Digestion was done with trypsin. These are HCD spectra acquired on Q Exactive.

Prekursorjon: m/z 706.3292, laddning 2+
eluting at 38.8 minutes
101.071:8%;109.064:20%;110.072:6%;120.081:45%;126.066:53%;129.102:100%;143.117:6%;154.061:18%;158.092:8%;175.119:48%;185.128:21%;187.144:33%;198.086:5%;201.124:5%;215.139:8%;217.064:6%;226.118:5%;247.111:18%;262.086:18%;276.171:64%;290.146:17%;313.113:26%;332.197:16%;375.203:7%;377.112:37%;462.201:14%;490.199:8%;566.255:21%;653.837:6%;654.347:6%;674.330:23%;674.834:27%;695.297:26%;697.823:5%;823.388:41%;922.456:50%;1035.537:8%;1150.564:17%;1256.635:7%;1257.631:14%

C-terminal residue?
Arginine, written R.

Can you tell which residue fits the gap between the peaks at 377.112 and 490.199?
Subtraction gives 113.087, which matches the residue mass of leucine or isoleucine (L/I) (113.084).

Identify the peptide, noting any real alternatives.
  M[+15.9949]NDIVKEFEDR, 99%

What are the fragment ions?
y7+ (922.456), y1+ (175.119), imm(F) (120.081), y6+ (823.388), b3+ (377.112), p-CH4SO++ isotope (674.834), y5+ (695.297), b3-CH4SO+ (313.113), p-CH4SO++ (674.330), y4+ (566.255), b2+ (262.086), y2+ (290.146), y9+ (1150.564), a4+ (462.201), y1-NH3+ (158.092), y8+ (1035.537), b4+ (490.199), b2-CH4SO+ (198.086), p-NH3++ (697.823)

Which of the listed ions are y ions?
y1, y2, y4, y5, y6, y7, y8 and y9.

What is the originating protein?
Arginine--tRNA ligase, cytoplasmic (RARS1, P54136), residues 342 to 352.

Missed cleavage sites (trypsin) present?
Cleavage did not occur after K6; the total is 1.

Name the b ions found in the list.
b2, b3 and b4.